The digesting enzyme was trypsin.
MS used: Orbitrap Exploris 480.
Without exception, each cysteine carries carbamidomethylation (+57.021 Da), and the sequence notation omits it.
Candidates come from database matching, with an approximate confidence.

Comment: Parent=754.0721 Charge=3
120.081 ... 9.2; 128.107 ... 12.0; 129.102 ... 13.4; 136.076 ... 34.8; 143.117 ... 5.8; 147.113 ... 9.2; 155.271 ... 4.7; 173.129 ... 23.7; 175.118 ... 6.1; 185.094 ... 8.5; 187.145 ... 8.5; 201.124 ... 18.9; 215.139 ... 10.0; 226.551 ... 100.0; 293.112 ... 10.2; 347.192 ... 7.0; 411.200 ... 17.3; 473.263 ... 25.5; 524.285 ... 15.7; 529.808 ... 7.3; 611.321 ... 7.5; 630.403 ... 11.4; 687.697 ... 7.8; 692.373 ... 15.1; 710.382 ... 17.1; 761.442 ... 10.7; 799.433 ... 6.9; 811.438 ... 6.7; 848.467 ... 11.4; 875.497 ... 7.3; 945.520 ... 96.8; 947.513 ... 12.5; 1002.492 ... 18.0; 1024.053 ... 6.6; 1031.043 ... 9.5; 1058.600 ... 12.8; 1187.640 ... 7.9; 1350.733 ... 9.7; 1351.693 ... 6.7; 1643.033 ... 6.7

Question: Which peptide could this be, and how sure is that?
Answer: VTPGQQISVYELPSMGLQGKK 0.99

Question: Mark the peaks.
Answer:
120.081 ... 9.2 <?>; 128.107 ... 12.0 <?>; 129.102 ... 13.4 <y1-H2O>; 136.076 ... 34.8 <imm. Y>; 143.117 ... 5.8 <?>; 147.113 ... 9.2 <y1>; 155.271 ... 4.7 <?>; 173.129 ... 23.7 <a2>; 175.118 ... 6.1 <?>; 185.094 ... 8.5 <internal PS>; 187.145 ... 8.5 <?>; 201.124 ... 18.9 <b2>; 215.139 ... 10.0 <?>; 226.551 ... 100.0 <?>; 293.112 ... 10.2 <internal YE>; 347.192 ... 7.0 <?>; 411.200 ... 17.3 <internal PGQQ>; 473.263 ... 25.5 <y9(2+)>; 524.285 ... 15.7 <internal PGQQI>; 529.808 ... 7.3 <y10(2+)>; 611.321 ... 7.5 <b6>; 630.403 ... 11.4 <y6>; 687.697 ... 7.8 <?>; 692.373 ... 15.1 <?>; 710.382 ... 17.1 <?>; 761.442 ... 10.7 <y7>; 799.433 ... 6.9 <?>; 811.438 ... 6.7 <b8>; 848.467 ... 11.4 <y8>; 875.497 ... 7.3 <?>; 945.520 ... 96.8 <y9>; 947.513 ... 12.5 <?>; 1002.492 ... 18.0 <?>; 1024.053 ... 6.6 <?>; 1031.043 ... 9.5 <?>; 1058.600 ... 12.8 <y10>; 1187.640 ... 7.9 <y11>; 1350.733 ... 9.7 <y12>; 1351.693 ... 6.7 <?>; 1643.033 ... 6.7 <?>

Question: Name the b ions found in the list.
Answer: b2, b6 and b8.

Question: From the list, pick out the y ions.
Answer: y1, y6, y7, y8, y9, y10, y11 and y12.

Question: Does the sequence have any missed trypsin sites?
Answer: Missed cleavages: 1; C-terminal to K20.